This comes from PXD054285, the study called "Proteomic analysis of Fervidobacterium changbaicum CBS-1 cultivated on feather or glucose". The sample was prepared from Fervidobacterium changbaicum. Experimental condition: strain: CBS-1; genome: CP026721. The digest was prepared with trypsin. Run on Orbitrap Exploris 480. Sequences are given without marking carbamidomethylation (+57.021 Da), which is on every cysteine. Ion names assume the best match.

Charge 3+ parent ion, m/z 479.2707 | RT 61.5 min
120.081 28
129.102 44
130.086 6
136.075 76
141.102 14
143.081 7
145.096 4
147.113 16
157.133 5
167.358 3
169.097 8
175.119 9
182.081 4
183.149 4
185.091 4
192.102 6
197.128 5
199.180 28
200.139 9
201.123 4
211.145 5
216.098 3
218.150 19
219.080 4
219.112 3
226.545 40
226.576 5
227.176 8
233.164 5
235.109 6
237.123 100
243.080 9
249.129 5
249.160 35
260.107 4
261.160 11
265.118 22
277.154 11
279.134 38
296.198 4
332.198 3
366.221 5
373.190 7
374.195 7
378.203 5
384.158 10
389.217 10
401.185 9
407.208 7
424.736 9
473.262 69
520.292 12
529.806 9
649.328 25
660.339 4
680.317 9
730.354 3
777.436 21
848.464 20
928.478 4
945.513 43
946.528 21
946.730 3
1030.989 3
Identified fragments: 175.12 y1+, 407.21 y3+, 520.29 y4+, 649.33 y5+, 777.44 y6+, 389.22 y6++, 848.46 y7+, 424.74 y7++, 945.51 y8+, 473.26 y8++, 529.81 y9++, 265.12 b2+, 378.20 b3+, 237.12 a2+, 141.10 internal-PA-CO, 169.10 internal-PA, 183.15 internal-LP-CO, 199.18 internal-LL-CO, 200.14 internal-AK, 211.15 internal-LP, 227.18 internal-LL, 249.16 internal-YL-CO, 277.15 internal-YL, 136.08 imm Y
Candidate peptides:
* TYLLPAKELMTR: confident
Modified residues: none
Formula: C65H110N16O18S
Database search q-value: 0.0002
Protein match: Copper amine oxidase N-terminal domain-containing protein (CBS1_02210, A0ABX5QQH7)
Protein positions: 188-199
Organism: Fervidobacterium changbaicum
Observed mass: 1434.790 Da
Residues whose order the peaks leave open: T1-Y2, M10-T11